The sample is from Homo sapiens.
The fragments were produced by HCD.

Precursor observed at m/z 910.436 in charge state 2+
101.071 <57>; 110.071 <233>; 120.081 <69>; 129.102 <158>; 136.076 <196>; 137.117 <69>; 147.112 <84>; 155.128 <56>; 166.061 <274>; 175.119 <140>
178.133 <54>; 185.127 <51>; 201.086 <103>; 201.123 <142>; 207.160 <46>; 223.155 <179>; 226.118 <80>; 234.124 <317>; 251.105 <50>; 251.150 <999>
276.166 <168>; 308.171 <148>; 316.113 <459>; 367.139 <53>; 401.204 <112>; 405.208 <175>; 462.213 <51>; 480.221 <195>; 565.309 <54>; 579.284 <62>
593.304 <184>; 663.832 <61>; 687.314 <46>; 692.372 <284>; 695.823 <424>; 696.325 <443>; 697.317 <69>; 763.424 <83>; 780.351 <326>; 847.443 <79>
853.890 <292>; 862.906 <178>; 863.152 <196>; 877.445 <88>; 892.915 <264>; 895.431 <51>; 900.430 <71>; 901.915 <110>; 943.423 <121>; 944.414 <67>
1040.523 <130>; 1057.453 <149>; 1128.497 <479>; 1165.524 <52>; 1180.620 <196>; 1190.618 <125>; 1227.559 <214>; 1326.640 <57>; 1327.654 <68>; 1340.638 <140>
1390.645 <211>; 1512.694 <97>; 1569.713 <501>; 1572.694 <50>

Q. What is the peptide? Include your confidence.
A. LHGGDLVANYPYDETR - very high, 99%

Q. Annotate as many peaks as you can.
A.
  175.12 y1
  276.17 y2
  405.21 y3
  780.35 y6
  943.42 y7
  1057.45 y8
  1128.50 y9
  1227.56 y10
  1340.64 y11
  1512.69 y13
  1569.71 y14
  853.89 y15^2
  251.15 b2
  308.17 b3
  480.22 b5
  593.30 b6
  692.37 b7
  877.45 b9
  1040.52 b10
  462.21 b5-H2O
  223.16 a2
  565.31 a6
  901.92 precursor-NH3^2
  110.07 imm(H)
  136.08 imm(Y)

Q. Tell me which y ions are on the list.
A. y1, y2, y3, y6, y7, y8, y9, y10, y11, y13, y14 and y15.

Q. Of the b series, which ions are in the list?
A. b2, b3, b5, b6, b7, b9 and b10.